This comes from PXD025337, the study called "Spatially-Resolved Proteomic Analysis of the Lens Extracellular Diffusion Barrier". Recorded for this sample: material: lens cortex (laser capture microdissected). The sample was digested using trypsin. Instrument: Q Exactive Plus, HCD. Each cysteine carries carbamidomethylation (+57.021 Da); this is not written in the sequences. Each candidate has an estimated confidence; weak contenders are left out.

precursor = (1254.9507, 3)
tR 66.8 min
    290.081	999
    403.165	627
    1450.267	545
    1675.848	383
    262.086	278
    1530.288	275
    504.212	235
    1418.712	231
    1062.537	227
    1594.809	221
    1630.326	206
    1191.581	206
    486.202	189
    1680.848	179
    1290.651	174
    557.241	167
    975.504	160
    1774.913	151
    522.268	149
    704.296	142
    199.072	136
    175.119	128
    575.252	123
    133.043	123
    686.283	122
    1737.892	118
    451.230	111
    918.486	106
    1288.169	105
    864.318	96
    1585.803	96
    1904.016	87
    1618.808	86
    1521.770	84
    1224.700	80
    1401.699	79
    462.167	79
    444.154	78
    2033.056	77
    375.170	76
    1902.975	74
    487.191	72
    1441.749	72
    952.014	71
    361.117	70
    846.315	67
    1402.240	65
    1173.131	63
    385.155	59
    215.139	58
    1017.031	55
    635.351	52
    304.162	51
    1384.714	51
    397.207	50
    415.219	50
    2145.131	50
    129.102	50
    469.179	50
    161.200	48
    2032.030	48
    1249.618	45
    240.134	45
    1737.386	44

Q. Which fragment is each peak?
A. 175.119 is y1 | 304.162 is y2 | 451.230 is y3 | 522.268 is y4 | 635.351 is y5 | 918.486 is y7 | 975.504 is y8 | 1062.537 is y9 | 1191.581 is y10 | 1290.651 is y11 | 1418.712 is y12 | 1618.808 is y14 | 1675.848 is y15 | 1774.913 is y16 | 952.014 is y17(2+) | 2032.030 is y18 | 2145.131 is y19 | 1173.131 is y21(2+) | 1288.169 is y23(2+) | 1450.267 is y26(2+) | 1530.288 is y27(2+) | 1594.809 is y28(2+) | 1630.326 is y29(2+) | 1680.848 is y30(2+) | 1737.386 is y31(2+) | 290.081 is b2 | 403.165 is b3 | 504.212 is b4 | 575.252 is b5 | 704.296 is b6 | 864.318 is b7 | 1441.749 is y26-NH3(2+) | 1521.770 is y27-NH3(2+) | 1585.803 is y28-H2O(2+) | 385.155 is b3-H2O | 486.202 is b4-H2O | 557.241 is b5-H2O | 686.283 is b6-H2O | 846.315 is b7-H2O | 133.043 is a1 | 262.086 is a2 | 375.170 is a3 | 215.139 is int LT | 361.117 is int AEC | 415.219 is int ELTA | 462.167 is int TAEC | 1737.892 is y31(2+) M+1

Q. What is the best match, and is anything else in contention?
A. CELTAECPNLTESLLEKVGSIQVESGPWLAFER (99%)

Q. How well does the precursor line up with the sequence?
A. Compared with the calculated m/z (1254.9500), the error amounts to +0.6 ppm.

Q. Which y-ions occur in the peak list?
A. y1, y2, y3, y4, y5, y7, y8, y9, y10, y11, y12, y14, y15, y16, y17, y18, y19, y21, y23, y26, y27, y28, y29, y30 and y31.

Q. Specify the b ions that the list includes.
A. b2, b3, b4, b5, b6 and b7.